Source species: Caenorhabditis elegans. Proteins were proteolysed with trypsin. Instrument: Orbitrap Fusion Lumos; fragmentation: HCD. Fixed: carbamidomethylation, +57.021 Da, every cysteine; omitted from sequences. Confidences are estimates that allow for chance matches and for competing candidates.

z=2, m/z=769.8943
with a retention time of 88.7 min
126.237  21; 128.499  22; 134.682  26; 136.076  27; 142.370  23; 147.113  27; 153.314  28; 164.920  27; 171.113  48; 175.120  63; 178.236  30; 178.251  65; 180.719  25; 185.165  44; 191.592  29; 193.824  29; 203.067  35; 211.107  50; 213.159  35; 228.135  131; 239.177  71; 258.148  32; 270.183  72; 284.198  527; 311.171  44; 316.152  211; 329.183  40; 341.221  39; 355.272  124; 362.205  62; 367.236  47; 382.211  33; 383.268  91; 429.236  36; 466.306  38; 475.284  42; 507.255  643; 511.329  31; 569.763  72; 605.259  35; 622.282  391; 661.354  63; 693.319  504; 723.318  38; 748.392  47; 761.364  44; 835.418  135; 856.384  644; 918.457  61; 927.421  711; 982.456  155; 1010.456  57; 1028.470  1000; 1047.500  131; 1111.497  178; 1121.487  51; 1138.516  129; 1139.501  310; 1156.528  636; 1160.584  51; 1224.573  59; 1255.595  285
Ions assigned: y10 at 1028.470 | y9 at 927.421 | y8 at 856.384 | y5 at 507.255 | y11 at 1156.528 | b3 at 284.198 | y7 at 693.319 | y6 at 622.282 | y11-NH3 at 1139.501 | y12 at 1255.595 | internal VQ at 228.135 | y11-H2O at 1138.516 | a4 at 355.272 | b4 at 383.268 | y11-H2O++ at 569.763 | internal GIV at 270.183 | y1 at 175.120 | y10-H2O at 1010.456 | b2 at 171.113 | internal IV-CO at 185.165 | internal VQT-H2O at 311.171 | internal VQT at 329.183 | internal IVQ at 341.221 | y6-NH3 at 605.259 | internal IV at 213.159 | b5 at 511.329 | Y immonium at 136.076
Possible peptides:
#1 LGIVQTAYAN[+0.9840]GSSTR - 0.99
Modified residues: deamidation on N10 | Molecular formula: C65H107N19O24 | Error: +0.3 ppm | Bonds covered: 10 of 14 | Precursor neutral mass: 1537.774 Da